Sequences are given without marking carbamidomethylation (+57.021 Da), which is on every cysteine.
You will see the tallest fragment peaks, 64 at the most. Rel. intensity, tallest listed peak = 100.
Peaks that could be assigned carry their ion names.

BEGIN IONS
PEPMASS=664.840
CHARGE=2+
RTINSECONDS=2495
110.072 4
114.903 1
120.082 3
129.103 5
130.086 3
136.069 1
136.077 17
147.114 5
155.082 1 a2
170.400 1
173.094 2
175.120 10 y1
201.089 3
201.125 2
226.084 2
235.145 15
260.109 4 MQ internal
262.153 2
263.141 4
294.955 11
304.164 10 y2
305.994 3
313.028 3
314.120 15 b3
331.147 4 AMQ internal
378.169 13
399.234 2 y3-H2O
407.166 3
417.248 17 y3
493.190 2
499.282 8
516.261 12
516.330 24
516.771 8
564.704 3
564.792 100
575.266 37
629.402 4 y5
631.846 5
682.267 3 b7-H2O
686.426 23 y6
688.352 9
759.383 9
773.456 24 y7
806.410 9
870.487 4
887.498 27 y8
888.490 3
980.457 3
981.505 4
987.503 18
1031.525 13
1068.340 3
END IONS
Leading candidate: [Gln->pyro-Glu]-QAMQNSGIVLER
Reliability: very strong, 99%
Modified residues: cyclisation to pyroglutamate on the N-terminus; Theoretical neutral mass: 1327.6554 Da; Matched intensity: 28%; Backbone bonds with an ion: 8 of 11; Organism: Homo sapiens; Observed mass: 1327.665 Da; Residues the ladder does not order: Q1-M3, I8-V9

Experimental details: The sample is from Homo sapiens. Fragmentation by HCD.